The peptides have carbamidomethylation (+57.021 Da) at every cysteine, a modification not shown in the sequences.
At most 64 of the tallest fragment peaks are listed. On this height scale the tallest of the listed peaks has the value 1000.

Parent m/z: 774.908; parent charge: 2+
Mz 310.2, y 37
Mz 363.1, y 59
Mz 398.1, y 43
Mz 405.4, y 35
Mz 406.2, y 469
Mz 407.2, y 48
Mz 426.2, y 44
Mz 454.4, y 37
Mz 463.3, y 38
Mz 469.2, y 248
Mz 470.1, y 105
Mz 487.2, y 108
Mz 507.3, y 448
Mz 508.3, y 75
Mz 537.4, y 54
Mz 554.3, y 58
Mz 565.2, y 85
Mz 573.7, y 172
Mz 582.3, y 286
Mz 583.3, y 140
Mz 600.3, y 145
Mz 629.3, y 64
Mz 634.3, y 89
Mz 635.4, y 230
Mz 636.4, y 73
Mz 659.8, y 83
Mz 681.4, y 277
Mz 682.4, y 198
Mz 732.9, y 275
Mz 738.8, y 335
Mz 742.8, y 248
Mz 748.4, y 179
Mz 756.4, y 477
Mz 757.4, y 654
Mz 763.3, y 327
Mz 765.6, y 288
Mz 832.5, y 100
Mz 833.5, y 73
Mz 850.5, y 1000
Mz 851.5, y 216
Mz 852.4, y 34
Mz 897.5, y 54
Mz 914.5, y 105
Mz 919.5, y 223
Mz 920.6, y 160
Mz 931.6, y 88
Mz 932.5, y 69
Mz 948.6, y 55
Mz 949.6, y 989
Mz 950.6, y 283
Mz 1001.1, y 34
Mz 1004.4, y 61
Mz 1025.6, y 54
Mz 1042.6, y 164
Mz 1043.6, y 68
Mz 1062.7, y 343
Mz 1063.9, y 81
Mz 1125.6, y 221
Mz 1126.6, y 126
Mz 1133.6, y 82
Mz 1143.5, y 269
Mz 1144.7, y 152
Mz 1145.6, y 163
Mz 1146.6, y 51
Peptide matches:
1. ETANAIVSQQTPQR(+6), 99%
PTMs: a heavy SILAC label on R14 | Calculated monoisotopic mass: 1547.7999 Da | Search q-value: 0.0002 | From protein: Replication factor C subunit 3 (RFC3, P40938) | Location: 257-270 | Species: Homo sapiens | Residues whose order the peaks leave open: E1-T2, A3-N4, P12-R14
Labelled peaks:
mz,ion
398.1,b4-18
406.2,y3
407.2,y3 iso1
469.2,b5-18
487.2,b5
507.3,y4
508.3,y4 iso1
582.3,b6-18
600.3,b6
635.4,y5
636.4,y5 iso1
659.8,y12^2
681.4,b7-18
763.3,y6
832.5,y7-18
850.5,y7
851.5,y7 iso1
897.5,b9-17
914.5,b9
931.6,y8-18
949.6,y8
950.6,y8 iso1
1025.6,b10-17
1042.6,b10
1043.6,b10 iso1
1062.7,y9
1063.9,y9 iso1
1125.6,b11-18
1133.6,y10
1143.5,b11
1144.7,b11 iso1

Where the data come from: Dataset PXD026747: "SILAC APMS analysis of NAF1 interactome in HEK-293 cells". Sampled organism(s): Homo sapiens. SILAC (light/medium/heavy) GFP-Trap IP, SDS-PAGE, ten gel slices, in-gel trypsin digestion, nanoLC on LTQ Orbitrap Elite, CID in ion trap. Recorded for this sample: strain: Flp-In T-REx 293; material: cells; time: 3 h induction. The proteins underwent trypsin digestion. Measurements were performed with LTQ Orbitrap Elite as the instrument. Fragment m/z values are accurate only to about 0.5.